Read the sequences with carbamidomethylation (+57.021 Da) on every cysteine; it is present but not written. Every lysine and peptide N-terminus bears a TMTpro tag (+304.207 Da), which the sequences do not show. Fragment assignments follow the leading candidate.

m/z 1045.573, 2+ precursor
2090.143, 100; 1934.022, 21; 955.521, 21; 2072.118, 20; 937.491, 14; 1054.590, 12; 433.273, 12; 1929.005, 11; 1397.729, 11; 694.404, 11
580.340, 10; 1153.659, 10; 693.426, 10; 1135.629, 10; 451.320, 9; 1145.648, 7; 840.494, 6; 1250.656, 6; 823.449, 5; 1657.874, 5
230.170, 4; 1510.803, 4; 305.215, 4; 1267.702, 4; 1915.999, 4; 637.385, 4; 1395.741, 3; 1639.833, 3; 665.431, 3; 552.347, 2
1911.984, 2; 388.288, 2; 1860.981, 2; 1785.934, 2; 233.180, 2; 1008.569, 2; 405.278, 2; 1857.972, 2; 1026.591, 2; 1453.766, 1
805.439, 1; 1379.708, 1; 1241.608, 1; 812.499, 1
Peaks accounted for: 451.320 = y1; 637.385 = y3; 694.404 = y4; 823.449 = y5; 937.491 = y6; 1135.629 = y8; 1250.656 = y9; 1397.729 = y10; 1657.874 = y12; 433.273 = b1; 580.340 = b2; 693.426 = b3; 840.494 = b4; 955.521 = b5; 1054.590 = b6; 1153.659 = b7; 1267.702 = b8; 1453.766 = b10; 1639.833 = b12; 805.439 = y5-18; 1379.708 = b9-17; 405.278 = a1; 552.347 = a2; 665.431 = a3; 812.499 = a4; 1026.591 = a6; 2090.143 = parent; 305.215 = intact tag
Ranking:
#1 QFIFDVVNEGGEK (prob. 0.99)
Mods: only the fixed ones
Chemical formula: C83[13C]14H150N18[15N]4O28
Explained intensity: 76%
Bonds covered: 11 of 12
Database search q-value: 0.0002
Measured neutral mass: 2089.131 Da

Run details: Species: Rattus norvegicus. Conditions of this sample: material: hippocampus; time: young adult (8 weeks old at start); tmt mix: ethanol gavage and water gavage rats; fraction: 5. Peptides were generated by digestion with trypsin. Instrument used: Q Exactive HF.